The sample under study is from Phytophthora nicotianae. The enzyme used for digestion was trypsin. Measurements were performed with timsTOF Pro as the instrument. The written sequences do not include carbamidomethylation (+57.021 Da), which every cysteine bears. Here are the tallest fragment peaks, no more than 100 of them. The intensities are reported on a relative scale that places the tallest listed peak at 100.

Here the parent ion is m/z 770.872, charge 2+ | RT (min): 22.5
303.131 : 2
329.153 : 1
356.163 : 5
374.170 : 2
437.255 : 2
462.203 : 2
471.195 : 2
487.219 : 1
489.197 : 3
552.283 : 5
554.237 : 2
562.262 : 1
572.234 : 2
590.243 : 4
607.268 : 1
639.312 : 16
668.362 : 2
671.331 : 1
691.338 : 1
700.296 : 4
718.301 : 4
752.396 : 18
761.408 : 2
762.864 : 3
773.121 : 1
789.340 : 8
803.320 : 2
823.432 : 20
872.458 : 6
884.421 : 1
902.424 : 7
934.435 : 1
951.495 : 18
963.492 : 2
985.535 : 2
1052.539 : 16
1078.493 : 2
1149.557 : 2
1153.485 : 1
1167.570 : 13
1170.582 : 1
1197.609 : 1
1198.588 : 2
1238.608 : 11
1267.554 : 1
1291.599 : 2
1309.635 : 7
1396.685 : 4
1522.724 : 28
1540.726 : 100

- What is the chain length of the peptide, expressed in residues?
  Its length is 15 residues.

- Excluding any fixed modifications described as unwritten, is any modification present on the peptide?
  Negative.

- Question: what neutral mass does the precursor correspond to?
  Multiplying (m/z − 1.00728) by 2 gives a neutral mass of 1539.729 Da.

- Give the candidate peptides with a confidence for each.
  SGSAADTQALSDYVR (firm, 99%)

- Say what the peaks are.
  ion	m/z
b4	303.131
b5-18	356.163
b5	374.170
y3	437.255
b6	489.197
y4	552.283
b7-18	572.234
b7	590.243
y5	639.312
b8-18	700.296
b8	718.301
y6	752.396
b9	789.340
y7	823.432
b10-18	884.421
b10	902.424
y8	951.495
y9	1052.539
y10-18	1149.557
y10	1167.570
y11	1238.608
b13	1267.554
y12	1309.635
y13	1396.685
precursor	1540.726

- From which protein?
  Proteasome subunit beta (AM587_10004878, A0A0W8D518), residues 66 to 80; the same sequence is also encoded elsewhere (other genes: 1).